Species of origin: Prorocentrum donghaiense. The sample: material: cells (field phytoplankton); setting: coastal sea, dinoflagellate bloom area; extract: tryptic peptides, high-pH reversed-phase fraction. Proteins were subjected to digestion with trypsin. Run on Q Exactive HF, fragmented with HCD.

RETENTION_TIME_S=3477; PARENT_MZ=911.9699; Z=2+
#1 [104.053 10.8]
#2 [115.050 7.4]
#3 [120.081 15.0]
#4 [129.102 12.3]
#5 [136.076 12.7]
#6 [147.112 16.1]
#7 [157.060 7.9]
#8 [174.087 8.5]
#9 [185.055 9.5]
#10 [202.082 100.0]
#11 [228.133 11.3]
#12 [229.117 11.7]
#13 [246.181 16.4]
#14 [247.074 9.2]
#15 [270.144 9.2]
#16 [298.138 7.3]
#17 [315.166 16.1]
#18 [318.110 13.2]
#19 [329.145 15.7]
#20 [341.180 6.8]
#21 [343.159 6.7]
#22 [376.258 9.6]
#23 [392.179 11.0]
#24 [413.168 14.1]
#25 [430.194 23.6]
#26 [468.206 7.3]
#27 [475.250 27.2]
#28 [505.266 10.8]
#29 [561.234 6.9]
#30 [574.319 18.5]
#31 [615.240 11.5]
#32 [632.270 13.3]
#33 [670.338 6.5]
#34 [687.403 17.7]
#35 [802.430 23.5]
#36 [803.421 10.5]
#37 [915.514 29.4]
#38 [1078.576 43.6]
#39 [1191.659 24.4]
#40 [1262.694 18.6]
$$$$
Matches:
1) SNLDMALYIDIVNDVK - high, 99%
Calculated mass: 1821.9183 Da; Precursor error: +3.8 ppm; Matched intensity: 88%; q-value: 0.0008; Protein: Phosphoribulokinase (PCOR1329_LOCUS57374, A0ABN9VHB7)
Interpreted peaks: {"b2": 202.08, "y9": 1078.58, "y8": 915.51, "y4": 475.25, "y10": 1191.66, "b4": 430.19, "y7": 802.43, "y11": 1262.69, "y5": 574.32, "y6": 687.40, "y2": 246.18, "y1": 147.11, "b3": 315.17, "VND internal": 329.15, "b4-NH3": 413.17, "b6": 632.27, "DMA internal": 318.11, "imm Y": 136.08, "y1-H2O": 129.10, "LD internal": 229.12, "b6-NH3": 615.24, "NL internal": 228.13, "YID internal": 392.18, "imm M": 104.05, "LYID internal": 505.27, "b2-NH3": 185.06, "DM internal": 247.07, "a2": 174.09, "b3-NH3": 298.14, "b5": 561.23, "NLD internal": 343.16}